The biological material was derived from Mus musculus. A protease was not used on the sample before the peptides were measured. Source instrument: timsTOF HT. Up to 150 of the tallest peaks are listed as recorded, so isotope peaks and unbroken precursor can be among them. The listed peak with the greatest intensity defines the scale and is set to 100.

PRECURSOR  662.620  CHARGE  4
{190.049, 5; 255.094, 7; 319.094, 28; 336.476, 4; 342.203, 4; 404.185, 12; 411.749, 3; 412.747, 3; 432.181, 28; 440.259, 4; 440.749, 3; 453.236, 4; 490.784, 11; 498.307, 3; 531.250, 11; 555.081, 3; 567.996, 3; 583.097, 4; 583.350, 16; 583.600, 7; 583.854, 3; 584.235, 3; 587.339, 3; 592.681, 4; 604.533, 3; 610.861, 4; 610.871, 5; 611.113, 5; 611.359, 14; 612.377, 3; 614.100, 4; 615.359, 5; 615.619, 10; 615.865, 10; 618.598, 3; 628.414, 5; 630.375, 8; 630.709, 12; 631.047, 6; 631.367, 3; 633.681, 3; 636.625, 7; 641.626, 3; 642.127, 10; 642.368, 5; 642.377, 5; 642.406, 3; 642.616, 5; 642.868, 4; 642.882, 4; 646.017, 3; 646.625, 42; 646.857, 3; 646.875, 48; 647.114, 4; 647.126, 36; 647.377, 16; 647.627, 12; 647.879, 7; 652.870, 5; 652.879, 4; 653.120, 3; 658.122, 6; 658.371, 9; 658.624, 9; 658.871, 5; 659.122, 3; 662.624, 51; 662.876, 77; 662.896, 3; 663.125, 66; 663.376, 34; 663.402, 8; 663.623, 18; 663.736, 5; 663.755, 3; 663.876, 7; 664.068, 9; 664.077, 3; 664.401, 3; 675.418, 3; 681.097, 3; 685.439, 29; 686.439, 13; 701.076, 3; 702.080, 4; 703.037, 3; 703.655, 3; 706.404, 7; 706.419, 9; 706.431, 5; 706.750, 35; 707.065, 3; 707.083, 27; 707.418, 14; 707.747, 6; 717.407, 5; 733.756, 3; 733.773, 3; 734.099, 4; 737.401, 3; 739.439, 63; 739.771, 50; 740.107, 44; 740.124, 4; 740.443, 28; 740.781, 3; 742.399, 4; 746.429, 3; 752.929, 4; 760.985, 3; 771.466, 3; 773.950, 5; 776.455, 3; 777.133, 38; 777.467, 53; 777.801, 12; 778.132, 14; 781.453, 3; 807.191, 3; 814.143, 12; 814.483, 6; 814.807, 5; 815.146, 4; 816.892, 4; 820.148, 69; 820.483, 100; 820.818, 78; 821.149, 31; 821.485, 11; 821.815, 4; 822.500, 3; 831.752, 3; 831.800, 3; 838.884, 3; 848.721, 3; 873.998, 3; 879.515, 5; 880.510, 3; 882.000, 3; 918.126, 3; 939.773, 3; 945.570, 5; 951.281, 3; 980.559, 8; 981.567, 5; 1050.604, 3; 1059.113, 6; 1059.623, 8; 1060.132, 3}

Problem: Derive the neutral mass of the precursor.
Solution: 2646.451 Da, i.e. (m/z − 1.00728) × 4.

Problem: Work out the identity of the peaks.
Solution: 319.094 [b(2)]; 342.203 [int(ELV)]; 404.185 [a(3)]; 411.749 [y(8)²⁺]; 432.181 [b(3)]; 440.259 [y(9)²⁺]; 490.784 [y(10)²⁺]; 531.250 [b(4)]; 583.097 [y(22)⁴⁺]; 592.681 [y(17)³⁺]; 615.359 [y(23)⁴⁺]; 628.414 [y(6)]; 630.375 [y(18)³⁺]; 630.709 [y(18)³⁺+i]; 631.047 [y(18)³⁺+2i]; 646.625 [precursor-CH4SO⁴⁺]; 646.875 [precursor-CH4SO⁴⁺+i]; 647.126 [precursor-CH4SO⁴⁺+2i]; 647.377 [precursor-CH4SO⁴⁺+3i]; 658.122 [precursor-H2O⁴⁺]; 658.371 [precursor-NH3⁴⁺]; 658.624 [precursor-NH3⁴⁺+i]; 658.871 [precursor-NH3⁴⁺+2i]; 659.122 [precursor-NH3⁴⁺+3i]; 662.624 [precursor⁴⁺]; 662.876 [precursor⁴⁺+i]; 663.125 [precursor⁴⁺+2i]; 663.376 [precursor⁴⁺+3i]; 685.439 [y(7)]; 686.439 [y(7)+i]; 706.419 [y(20)³⁺]; 739.439 [y(21)³⁺]; 739.771 [y(21)³⁺+i]; 740.107 [y(21)³⁺+2i]; 740.443 [y(21)³⁺+3i]; 746.429 [y(15)²⁺]; 777.133 [y(22)³⁺]; 777.467 [y(22)³⁺+i]; 777.801 [y(22)³⁺+2i]; 778.132 [y(22)³⁺+3i]; 820.148 [y(23)³⁺]; 820.483 [y(23)³⁺+i]; 820.818 [y(23)³⁺+2i]; 821.149 [y(23)³⁺+3i]; 822.500 [y(8)]; 879.515 [y(9)]; 880.510 [y(9)+i]; 980.559 [y(10)]; 981.567 [y(10)+i]; 1050.604 [y(20)-NH3²⁺]; 1059.113 [y(20)²⁺]; 1059.623 [y(20)²⁺+i]; 1060.132 [y(20)²⁺+2i]

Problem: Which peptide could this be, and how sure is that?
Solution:
- [Acetyl]-M[Oxidation]ELVEVLKRGVQQVTGHGGLRGLL: 99%